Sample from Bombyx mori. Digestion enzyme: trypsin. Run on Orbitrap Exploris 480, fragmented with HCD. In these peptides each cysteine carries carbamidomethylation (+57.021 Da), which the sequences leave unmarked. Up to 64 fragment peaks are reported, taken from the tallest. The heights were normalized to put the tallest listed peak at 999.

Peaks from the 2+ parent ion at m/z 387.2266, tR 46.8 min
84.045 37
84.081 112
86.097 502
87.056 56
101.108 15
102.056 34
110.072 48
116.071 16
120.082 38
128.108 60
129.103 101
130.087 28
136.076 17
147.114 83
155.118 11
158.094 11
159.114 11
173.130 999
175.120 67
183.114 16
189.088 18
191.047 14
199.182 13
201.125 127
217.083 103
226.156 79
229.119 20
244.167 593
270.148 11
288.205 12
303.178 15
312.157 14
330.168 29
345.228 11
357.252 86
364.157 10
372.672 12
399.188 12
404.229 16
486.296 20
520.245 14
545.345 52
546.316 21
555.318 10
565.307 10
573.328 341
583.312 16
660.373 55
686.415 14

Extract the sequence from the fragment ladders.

The precursor's neutral mass is 772.439 Da, given m/z 387.2266 and charge 2+.

The y ladder begins at 19.018 (water plus a proton) and is read from the C-terminus:
y1 147.114: +128.096 = K
y2 244.167: +97.053 = P
y3 357.252: +113.085 = L/I
y4 486.296: +129.044 = E
y5 573.328: +87.032 = S
y6 686.415: +113.087 = L/I
Last y ion to MH+: 87.03 = S

Match = SLSELPK, mass (calc.) = 772.433 Da. Note that the steps do not separate L from I.

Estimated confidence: firm
Assigned peaks: 147.114 y1, 244.167 y2, 357.252 y3, 486.296 y4, 573.328 y5, 686.415 y6, 201.125 b2, 129.103 y1-H2O, 130.087 y1-NH3, 226.156 y2-H2O, 555.318 y5-H2O, 183.114 b2-H2O, 270.148 b3-H2O, 399.188 b4-H2O, 173.130 a2, 189.088 int SE-CO, 217.083 int SE, 312.157 int LSE-H2O, 330.168 int LSE, 84.045 Imm-E-H2O, 84.081 Imm-K-NH3, 86.097 Imm-L/I, 101.108 Imm-K, 102.056 Imm-E